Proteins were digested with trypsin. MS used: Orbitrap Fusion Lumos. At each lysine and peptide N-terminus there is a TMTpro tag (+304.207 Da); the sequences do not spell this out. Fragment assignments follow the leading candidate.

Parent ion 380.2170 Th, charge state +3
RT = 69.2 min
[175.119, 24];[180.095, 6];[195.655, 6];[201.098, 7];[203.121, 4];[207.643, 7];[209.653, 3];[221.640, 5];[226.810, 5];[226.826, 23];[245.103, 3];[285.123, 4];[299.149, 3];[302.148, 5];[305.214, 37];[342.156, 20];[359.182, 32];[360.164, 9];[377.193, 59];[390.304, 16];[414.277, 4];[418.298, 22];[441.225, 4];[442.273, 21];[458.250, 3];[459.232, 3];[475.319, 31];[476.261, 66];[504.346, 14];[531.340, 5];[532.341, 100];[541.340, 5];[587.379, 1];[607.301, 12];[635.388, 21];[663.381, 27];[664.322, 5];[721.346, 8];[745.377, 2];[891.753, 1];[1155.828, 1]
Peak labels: 175.119 is y1, 302.148 is internal VW[Oxidation], 305.214 is whole tag, 359.182 is y2-H2O, 360.164 is y2-NH3, 377.193 is y2, 390.304 is a1, 418.298 is b1, 458.250 is y3-H2O, 459.232 is y3-NH3, 475.319 is b2, 476.261 is y3, 504.346 is a3, 532.341 is b3, 607.301 is y4, 635.388 is a4, 663.381 is b4, 664.322 is y5, 721.346 is y6
Assignment: LGGMVW[Oxidation]R (90%)
PTMs: oxidation on W6; Molecular formula: C45[13C]7H84N12[15N]2O12S; Calculated mass: 1137.6289 Da; Precursor error: +0.2 ppm; Explained intensity: 78%; Observed mass: 1137.629 Da; Order not shown by the fragments: none